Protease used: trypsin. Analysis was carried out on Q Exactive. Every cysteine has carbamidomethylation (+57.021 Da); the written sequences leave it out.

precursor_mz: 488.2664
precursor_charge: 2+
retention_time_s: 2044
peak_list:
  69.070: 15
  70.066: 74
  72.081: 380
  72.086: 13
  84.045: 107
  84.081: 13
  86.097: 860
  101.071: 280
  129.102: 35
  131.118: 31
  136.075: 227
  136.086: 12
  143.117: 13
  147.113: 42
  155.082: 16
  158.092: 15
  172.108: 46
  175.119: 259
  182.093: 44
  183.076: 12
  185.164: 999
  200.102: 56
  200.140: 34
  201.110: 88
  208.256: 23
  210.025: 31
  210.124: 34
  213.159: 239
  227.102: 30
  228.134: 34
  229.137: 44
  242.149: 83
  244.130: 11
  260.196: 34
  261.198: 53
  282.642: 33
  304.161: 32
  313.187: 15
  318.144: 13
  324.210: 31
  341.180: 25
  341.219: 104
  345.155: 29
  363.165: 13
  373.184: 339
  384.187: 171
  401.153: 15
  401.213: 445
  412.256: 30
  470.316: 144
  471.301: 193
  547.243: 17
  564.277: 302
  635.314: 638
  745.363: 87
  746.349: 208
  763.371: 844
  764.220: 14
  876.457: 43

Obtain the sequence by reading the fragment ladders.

Converting the precursor at m/z 488.2664 (2+) to neutral mass gives 974.518 Da.

The y ladder begins at 19.018 (water plus a proton) and is read from the C-terminus:
y1 175.119: +156.101 = R
y2 304.161: +129.042 = E
y3 401.213: +97.052 = P
y4 564.277: +163.064 = Y
y5 635.314: +71.037 = A
y6 763.371: +128.057 = Q
y7 876.457: +113.086 = L/I
Gap from the last y ion to MH+: 99.07 = V

b ladder, read from the N-terminal end, beginning with a proton (1.007):
b2 213.159: +212.152 = a gap consistent with L/I + V
b3 341.219: +128.060 = Q
b4 412.256: +71.037 = A

We match the spectrum to VIQAYPER, calculated mass 974.519 Da. These steps cannot tell L from I.

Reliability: 99%
Peak assignments:
70.07 → imm(P)
72.08 → imm(V)
84.05 → imm(E-H2O)
86.10 → imm(L/I)
101.07 → imm(Q)
136.08 → imm(Y)
158.09 → y1-NH3
172.11 → int QA-CO
175.12 → y1
185.16 → a2
200.10 → int QA
213.16 → b2
227.10 → int PE
242.15 → int IQ
282.64 → y4(2+)
304.16 → y2
313.19 → int IQA
341.22 → b3
363.17 → int QAY
373.18 → y6-H2O(2+)
384.19 → y3-NH3
401.21 → y3
412.26 → b4
564.28 → y4
635.31 → y5
745.36 → y6-H2O
746.35 → y6-NH3
763.37 → y6
876.46 → y7